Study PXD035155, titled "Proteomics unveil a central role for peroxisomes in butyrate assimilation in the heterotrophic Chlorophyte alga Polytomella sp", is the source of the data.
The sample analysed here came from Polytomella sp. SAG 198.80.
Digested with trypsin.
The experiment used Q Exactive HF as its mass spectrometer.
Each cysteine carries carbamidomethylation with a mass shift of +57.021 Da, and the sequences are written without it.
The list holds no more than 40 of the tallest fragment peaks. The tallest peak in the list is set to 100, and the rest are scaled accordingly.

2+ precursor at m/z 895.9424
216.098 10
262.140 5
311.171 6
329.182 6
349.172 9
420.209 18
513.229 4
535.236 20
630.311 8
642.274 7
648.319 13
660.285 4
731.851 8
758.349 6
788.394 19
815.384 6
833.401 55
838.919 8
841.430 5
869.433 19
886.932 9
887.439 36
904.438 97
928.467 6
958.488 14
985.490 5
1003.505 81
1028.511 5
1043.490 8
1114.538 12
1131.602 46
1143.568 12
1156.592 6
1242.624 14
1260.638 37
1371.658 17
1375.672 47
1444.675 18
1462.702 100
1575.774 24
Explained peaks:
262.14 → y2
349.17 → y3
420.21 → y4
535.24 → y5
648.32 → y6
833.40 → y8
904.44 → y9
1003.51 → y10
1131.60 → y11
1260.64 → y12
1375.67 → y13
1462.70 → y14
731.85 → y14++
1575.77 → y15
838.92 → y16++
216.10 → b2
329.18 → b3
660.29 → b6
887.44 → b8
958.49 → b9
1143.57 → b11
630.31 → y6-H2O
815.38 → y8-H2O
985.49 → y10-H2O
1242.62 → y12-H2O
311.17 → b3-H2O
513.23 → b5-H2O
642.27 → b6-H2O
869.43 → b8-H2O
886.93 → precursor-H2O++
Sequence: NTLSDEKVAGQIDASDK - confident
Modifications: none
Elemental formula: C73H123N21O31
Error: +0.5 ppm
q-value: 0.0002
Measured neutral mass: 1789.870 Da
Stretches of unproven order: G10-Q11, D16-K17